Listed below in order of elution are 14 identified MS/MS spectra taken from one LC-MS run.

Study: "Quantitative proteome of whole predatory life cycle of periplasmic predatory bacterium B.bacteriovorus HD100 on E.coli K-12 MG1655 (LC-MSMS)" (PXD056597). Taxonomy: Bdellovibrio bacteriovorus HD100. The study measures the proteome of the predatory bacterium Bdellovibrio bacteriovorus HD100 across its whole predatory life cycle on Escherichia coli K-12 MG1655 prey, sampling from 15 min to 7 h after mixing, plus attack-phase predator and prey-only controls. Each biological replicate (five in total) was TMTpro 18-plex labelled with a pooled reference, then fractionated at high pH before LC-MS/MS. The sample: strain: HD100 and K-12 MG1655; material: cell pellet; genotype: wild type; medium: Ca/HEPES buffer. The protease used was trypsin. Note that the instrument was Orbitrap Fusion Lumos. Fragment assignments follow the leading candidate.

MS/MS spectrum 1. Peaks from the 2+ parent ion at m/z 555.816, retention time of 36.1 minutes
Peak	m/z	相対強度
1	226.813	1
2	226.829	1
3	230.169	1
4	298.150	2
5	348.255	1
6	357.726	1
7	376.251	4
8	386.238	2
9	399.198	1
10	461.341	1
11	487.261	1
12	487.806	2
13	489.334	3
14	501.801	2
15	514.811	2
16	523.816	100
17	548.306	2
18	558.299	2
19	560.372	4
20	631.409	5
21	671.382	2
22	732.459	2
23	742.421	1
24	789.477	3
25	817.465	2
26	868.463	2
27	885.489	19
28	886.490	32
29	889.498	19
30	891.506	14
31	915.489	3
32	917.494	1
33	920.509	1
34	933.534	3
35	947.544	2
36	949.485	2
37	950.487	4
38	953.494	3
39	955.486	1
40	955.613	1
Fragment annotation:
b1+ +(tmtpro)-A 376.251
b2+ +L 489.334
b3+ +A 560.372
b4+ +A 631.409
b5+ +T 732.459
b6+ +G 789.477
y5-CH4SO+ 487.261
y6-CH4SO+ 558.299
y7-CH4SO+ 671.382
a1+ 348.255
a2+ 461.341
parent-CH4SO++ 523.816
Candidate peptides: {"(tmtpro)-ALAATGM(ox)R": "90%"}

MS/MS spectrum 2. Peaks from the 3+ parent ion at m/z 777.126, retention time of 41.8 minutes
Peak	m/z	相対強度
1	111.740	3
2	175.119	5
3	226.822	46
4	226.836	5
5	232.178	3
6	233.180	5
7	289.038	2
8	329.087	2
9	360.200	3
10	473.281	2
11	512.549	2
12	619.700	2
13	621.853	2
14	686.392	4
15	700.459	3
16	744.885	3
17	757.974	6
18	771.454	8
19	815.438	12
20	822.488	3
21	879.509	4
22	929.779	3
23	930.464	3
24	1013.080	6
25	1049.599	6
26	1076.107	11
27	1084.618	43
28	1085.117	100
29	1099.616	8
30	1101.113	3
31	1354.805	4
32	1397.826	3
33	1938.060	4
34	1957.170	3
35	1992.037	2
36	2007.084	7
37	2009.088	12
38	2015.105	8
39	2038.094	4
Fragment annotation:
y1+ +R 175.119
y3+ +GQ 360.200
y4+ +I 473.281
y6+ +NV 686.392
y7+ +E 815.438
y8+ +D 930.464
b4++ 700.459
b5++ +D 757.974
b6++ +E 822.488
b7++ +N 879.509
parent-NH3+++ 771.454
Candidate peptides: {"(tmtpro)-TK(tmtpro)K(tmtpro)EDENVIGQR": "90%"}

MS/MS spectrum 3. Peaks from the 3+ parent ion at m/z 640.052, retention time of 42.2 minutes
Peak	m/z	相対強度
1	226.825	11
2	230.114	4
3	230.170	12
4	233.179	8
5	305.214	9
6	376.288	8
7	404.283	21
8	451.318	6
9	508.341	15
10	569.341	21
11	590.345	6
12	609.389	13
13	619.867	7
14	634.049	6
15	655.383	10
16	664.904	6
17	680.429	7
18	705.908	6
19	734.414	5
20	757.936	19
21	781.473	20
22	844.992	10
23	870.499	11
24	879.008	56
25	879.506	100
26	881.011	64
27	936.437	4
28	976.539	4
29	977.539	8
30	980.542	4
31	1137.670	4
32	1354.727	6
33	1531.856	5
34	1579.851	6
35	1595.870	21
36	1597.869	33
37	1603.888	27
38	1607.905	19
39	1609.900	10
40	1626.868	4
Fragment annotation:
y1+ +K(tmtpro) 451.318
y2+ +G 508.341
y3+ +T 609.389
y4+ +A 680.429
y5+ +T 781.473
y7++ +K(tmtpro)D 664.904
y9++ +GE 757.936
b1+ +(tmtpro)-V 404.283
b3+ +GE 590.345
b5+ +K(tmtpro)D 1137.670
b5++ 569.341
b6++ +T 619.867
b7++ +A 655.383
b8++ +T 705.908
b9++ +G 734.414
a1+ 376.288
parent-H2O+++ 634.049
int ATG 230.114
cleaved tag 305.214
Candidate peptides: {"(tmtpro)-VGEK(tmtpro)DTATGK(tmtpro)": "99%"}

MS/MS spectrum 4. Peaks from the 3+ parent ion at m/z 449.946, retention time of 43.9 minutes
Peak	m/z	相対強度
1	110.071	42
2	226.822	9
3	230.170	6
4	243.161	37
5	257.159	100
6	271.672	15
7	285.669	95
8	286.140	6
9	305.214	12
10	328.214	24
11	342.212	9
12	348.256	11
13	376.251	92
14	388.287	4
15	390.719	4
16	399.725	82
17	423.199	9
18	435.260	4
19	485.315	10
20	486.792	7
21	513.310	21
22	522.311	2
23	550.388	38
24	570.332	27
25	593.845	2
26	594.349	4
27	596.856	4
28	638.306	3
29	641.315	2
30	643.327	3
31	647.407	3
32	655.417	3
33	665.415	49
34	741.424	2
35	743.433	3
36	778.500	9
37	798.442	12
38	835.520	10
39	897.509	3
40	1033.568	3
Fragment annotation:
y2+ +VK(tmtpro) 550.388
y3+ +D 665.415
y4+ +L 778.500
y5+ +G 835.520
y6++ +H 486.792
b1+ +(tmtpro)-A 376.251
b2+ +H 513.310
b2++ 257.159
b3+ +G 570.332
b3++ 285.669
b4++ +L 342.212
b5+ +D 798.442
b5++ 399.725
b6+ +V 897.509
y3-H2O+ 647.407
b5-H2O++ 390.719
a1+ 348.256
a2+ 485.315
int GLD 286.140
int HGLD 423.199
immonium H 110.071
cleaved tag 305.214
Candidate peptides: {"(tmtpro)-AHGLDVK(tmtpro)": "99%"}

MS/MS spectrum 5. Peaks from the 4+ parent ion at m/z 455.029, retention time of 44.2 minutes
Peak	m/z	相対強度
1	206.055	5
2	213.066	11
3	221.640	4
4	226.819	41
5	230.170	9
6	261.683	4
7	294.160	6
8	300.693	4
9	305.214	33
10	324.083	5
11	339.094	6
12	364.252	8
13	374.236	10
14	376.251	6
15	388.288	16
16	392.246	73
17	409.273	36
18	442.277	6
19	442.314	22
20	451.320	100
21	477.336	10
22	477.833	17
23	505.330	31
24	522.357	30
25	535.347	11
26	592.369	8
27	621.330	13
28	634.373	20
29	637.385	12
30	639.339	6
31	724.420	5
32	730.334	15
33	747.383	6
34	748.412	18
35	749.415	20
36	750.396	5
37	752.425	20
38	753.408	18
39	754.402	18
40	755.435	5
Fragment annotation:
y1+ +K(tmtpro) 451.320
y2++ +K(tmtpro) 442.314
y3++ +A 477.833
y4++ +D 535.347
y5++ +N 592.369
b1+ +(tmtpro)-S 392.246
b2+ +L 505.330
b3+ +E 634.373
b4+ +N 748.412
a1+ 364.252
a2+ 477.336
cleaved tag 305.214
Candidate peptides: {"(tmtpro)-SLENDAK(tmtpro)K(tmtpro)": "99%"}

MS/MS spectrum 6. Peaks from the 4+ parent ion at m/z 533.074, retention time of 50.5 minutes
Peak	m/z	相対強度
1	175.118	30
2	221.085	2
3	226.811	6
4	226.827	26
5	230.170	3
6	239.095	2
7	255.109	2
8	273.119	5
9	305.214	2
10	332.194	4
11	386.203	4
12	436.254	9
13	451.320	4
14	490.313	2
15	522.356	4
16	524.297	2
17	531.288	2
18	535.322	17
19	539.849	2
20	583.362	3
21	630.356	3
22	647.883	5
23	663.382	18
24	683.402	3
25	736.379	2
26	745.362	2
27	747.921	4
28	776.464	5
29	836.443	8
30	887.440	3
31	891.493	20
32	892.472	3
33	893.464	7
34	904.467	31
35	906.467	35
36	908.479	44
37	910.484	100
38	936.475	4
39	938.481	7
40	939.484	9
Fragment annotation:
y1+ +K(tmtpro) 451.320
y2+ +A 522.356
b3++ +(tmtpro)-K(tmtpro)NQ 490.313
b4++ +V 539.849
b5++ +S 583.362
b6++ +E 647.883
b7++ +A 683.402
b8++ +E 747.921
cleaved tag 305.214
Candidate peptides: {"(tmtpro)-K(tmtpro)NQVSEAELAK(tmtpro)": "90%"}

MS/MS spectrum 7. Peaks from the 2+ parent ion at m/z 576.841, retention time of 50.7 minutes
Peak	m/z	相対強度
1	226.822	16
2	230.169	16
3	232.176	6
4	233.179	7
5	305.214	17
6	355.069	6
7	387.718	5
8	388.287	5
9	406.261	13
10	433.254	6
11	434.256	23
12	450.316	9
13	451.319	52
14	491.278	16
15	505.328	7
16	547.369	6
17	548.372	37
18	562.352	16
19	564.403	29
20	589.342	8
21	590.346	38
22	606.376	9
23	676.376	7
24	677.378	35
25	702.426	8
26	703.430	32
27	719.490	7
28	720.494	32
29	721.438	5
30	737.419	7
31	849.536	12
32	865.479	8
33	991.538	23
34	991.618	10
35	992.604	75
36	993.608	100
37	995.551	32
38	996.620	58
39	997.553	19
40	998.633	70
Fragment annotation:
b1+ +(tmtpro)-T 406.261
b2+ +V 505.328
b3+ +T 606.376
b4+ +M 737.419
b5+ +Q 865.479
cleaved tag 305.214
Candidate peptides: {"(tmtpro)-TVTMQIR": "90%"}

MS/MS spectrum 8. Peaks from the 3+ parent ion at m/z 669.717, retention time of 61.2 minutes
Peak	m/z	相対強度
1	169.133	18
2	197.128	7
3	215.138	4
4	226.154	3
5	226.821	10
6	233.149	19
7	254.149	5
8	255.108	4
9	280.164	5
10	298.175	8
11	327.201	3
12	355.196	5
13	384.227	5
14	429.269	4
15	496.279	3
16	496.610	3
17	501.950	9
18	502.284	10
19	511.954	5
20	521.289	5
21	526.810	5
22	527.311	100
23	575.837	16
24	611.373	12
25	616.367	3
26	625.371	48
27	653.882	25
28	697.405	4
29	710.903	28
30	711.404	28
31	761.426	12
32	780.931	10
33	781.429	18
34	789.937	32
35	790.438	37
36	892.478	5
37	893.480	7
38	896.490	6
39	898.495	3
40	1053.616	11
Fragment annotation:
y2+ +TI 233.149
y4+ +PV 429.269
b5+ 1053.616
b5++ 527.311
b6++ +P 575.837
b7++ +V 625.371
b8++ +G 653.882
b9++ +N 710.903
b10++ +T 761.426
b11++ +G 789.937
y2-H2O+ 215.138
b7-H2O++ 616.367
b11-H2O++ 780.931
b11-NH3++ 781.429
int PV-CO 169.133
int PV 197.128
int PVG 254.149
int PVT-H2O 280.164
int PVT 298.175
int TGPV 355.196
b9++ 13C 711.404
b11++ 13C 790.438
Candidate peptides: {"(tmtpro)-K(tmtpro)GSGDPVGNTGPVTI": "99%"}

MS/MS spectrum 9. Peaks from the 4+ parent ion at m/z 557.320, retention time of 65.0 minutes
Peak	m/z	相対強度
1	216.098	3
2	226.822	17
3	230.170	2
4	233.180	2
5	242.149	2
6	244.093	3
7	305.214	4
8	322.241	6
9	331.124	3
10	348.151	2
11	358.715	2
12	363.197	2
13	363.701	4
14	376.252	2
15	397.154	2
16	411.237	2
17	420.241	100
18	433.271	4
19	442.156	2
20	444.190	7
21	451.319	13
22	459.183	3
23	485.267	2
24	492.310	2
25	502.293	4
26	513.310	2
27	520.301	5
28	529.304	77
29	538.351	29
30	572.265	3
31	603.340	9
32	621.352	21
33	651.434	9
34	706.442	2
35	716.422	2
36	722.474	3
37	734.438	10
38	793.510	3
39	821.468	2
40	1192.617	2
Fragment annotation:
y1+ +K(tmtpro) 451.319
y2+ +S 538.351
y3+ +I 651.434
y4+ +A 722.474
y5+ +A 793.510
b1+ +(tmtpro)-A 376.252
b2+ +G 433.271
b3+ +S 520.301
b4+ +T 621.352
b5+ +I 734.438
b6+ +S 821.468
b9+ +QDQ 1192.617
b3-H2O+ 502.293
b4-H2O+ 603.340
b5-H2O+ 716.422
a3+ 492.310
a5+ 706.442
int SQD 331.124
int SQDQ 459.183
cleaved tag 305.214
Candidate peptides: {"(tmtpro)-AGSTISQDQIQAAISK(tmtpro)": "99%"}

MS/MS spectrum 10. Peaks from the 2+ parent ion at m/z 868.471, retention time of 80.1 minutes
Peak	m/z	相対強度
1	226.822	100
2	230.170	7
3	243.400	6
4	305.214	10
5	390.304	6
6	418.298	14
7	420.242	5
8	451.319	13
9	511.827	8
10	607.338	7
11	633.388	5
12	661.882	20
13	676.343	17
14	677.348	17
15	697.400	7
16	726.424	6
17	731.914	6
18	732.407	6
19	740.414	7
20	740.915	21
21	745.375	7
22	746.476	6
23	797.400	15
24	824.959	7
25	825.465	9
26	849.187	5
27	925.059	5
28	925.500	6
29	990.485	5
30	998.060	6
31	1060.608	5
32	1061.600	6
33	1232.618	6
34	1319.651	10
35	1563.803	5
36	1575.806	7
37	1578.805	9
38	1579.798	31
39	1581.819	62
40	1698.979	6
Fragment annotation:
y5+ 676.343
y8+ +QAD 990.485
b1+ +(tmtpro)-L 418.298
b3+ +SQ 633.388
b4+ +L 746.476
b7+ +QAD 1060.608
a1+ 390.304
cleaved tag 305.214
Candidate peptides: {"(tmtpro)-LSQLQADMEQLR": "90%"}

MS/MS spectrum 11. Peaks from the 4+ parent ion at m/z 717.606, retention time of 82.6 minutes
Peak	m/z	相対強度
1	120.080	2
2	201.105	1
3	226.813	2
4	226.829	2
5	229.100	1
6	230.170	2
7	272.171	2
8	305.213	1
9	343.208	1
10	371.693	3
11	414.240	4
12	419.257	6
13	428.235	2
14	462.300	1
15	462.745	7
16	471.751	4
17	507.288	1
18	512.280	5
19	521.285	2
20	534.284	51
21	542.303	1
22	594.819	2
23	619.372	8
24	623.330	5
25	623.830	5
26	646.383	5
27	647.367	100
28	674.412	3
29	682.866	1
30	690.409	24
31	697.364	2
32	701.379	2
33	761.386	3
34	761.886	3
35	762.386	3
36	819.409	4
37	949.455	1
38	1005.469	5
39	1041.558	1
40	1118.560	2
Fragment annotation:
y2+ +PR 272.171
y3+ +A 343.208
y5+ +QA 542.303
y7+ +GY 762.386
y8+ +G 819.409
y10+ +GE 1005.469
y11+ +L 1118.560
b4++ 371.693
b5++ +I 428.235
b6++ +S 471.751
b7+ +V 1041.558
b7++ 521.285
b8++ +F 594.819
b9++ +G 623.330
b11++ +FE 761.386
b6-H2O++ 462.745
b7-H2O++ 512.280
immonium F 120.080
cleaved tag 305.213
b9++ 13C 623.830
b11++ 13C 761.886
Candidate peptides: {"(tmtpro)-HEGNISVFGFEPMLGEGGYQAAPR": "99%"}

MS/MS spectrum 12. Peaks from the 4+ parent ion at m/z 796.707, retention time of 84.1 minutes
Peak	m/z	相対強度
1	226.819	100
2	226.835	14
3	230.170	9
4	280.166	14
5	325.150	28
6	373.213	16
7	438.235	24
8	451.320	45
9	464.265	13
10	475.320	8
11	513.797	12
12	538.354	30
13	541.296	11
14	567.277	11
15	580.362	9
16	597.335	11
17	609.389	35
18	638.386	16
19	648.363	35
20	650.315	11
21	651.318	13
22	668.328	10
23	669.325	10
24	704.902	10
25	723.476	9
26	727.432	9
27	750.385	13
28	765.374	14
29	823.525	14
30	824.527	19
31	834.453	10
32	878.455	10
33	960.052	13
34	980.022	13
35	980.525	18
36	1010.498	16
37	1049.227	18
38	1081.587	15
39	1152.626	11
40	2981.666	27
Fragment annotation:
y1+ +K(tmtpro) 451.320
y2+ +E 580.362
y3+ +F 727.432
y7+ 1081.587
y7++ 541.296
y8+ +A 1152.626
b5+ 648.363
b14++ 960.052
Candidate peptides: {"(tmtpro)-ASGGAPLSVVDDK(tmtpro)ILAPGEAFEK(tmtpro)": "90%"}

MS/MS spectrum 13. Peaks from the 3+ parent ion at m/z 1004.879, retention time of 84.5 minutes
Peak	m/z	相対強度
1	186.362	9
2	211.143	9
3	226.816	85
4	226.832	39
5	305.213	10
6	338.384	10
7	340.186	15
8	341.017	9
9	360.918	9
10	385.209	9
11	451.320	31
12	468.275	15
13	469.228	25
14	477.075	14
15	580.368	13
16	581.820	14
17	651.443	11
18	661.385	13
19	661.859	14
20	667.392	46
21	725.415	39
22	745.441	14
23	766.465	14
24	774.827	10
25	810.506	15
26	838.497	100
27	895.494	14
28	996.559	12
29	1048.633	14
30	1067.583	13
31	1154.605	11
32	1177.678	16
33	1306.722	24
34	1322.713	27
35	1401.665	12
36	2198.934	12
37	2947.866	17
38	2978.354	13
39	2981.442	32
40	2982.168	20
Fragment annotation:
y1+ +K(tmtpro) 451.320
y2+ +E 580.368
y3+ +S 667.392
y4+ +V 766.465
y5+ +E 895.494
y6+ +T 996.559
y7+ +A 1067.583
y8+ +S 1154.605
y10+ +PA 1322.713
y10++ 661.859
b4+ 725.415
b5+ +L 838.497
b7+ +PL 1048.633
b8+ +E 1177.678
b9+ +E 1306.722
a5+ 810.506
int LP 211.143
int PLE 340.186
int PSLS 385.209
int PLEE 469.228
cleaved tag 305.213
Candidate peptides: {"(tmtpro)-SLYGLPLEEPSLSPASATEVSEK(tmtpro)": "99%"}

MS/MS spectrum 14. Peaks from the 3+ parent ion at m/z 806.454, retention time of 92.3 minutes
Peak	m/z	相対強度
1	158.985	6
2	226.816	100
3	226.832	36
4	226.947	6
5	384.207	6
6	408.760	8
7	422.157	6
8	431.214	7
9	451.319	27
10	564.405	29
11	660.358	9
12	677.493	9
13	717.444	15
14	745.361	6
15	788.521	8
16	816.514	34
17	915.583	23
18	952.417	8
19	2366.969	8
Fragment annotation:
y1+ +K(tmtpro) 451.319
y2+ +I 564.405
y3+ +I 677.493
b4+ 717.444
b5+ +V 816.514
b6+ +V 915.583
y4-H2O+ 788.521
int EYE 422.157
Candidate peptides: {"(tmtpro)-ELLGVVM(ox)QEYEEIIK(tmtpro)": "90%"}